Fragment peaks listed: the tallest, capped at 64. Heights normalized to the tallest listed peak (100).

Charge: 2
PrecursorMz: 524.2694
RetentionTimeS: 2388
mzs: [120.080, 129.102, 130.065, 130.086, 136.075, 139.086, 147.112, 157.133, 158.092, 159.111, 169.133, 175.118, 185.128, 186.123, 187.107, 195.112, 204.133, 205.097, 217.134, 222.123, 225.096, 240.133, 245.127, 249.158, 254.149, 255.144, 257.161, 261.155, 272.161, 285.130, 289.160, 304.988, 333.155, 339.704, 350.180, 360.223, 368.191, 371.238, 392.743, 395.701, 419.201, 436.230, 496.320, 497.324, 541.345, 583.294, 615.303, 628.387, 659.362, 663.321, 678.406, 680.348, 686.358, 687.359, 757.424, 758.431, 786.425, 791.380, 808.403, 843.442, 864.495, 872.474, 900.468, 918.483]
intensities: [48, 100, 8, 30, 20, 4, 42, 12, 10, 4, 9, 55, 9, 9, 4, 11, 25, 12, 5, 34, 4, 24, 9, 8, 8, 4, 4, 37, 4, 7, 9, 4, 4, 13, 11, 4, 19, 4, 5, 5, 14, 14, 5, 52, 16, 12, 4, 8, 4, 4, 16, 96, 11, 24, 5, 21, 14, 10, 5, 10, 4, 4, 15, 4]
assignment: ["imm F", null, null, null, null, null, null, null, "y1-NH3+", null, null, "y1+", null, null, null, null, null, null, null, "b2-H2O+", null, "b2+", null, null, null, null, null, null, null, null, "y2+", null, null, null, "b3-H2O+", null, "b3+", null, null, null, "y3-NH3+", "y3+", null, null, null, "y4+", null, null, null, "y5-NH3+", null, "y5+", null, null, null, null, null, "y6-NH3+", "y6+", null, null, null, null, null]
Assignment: (pyro)-QKQPFFNR
Match probability: 0.99
Could also be: none close
PTMs: cyclisation to pyroglutamate on the N-terminus; Theoretical neutral mass: 1046.5298 Da; Precursor mass error: -5.3 ppm; Explained intensity: 36%; Bonds covered: 6 of 7; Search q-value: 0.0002; Organism: Mus musculus; Measured neutral mass: 1046.524 Da; Order not fixed by the main ion series: Q1-K2

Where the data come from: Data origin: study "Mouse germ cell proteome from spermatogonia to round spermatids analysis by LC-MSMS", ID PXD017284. In terms of species, the sample is from Mus musculus. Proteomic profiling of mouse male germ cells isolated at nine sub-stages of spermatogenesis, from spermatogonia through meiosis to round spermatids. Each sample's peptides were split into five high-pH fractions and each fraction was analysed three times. Proteins were digested with trypsin. The instrument in this experiment was Q Exactive HF; ions were fragmented by HCD.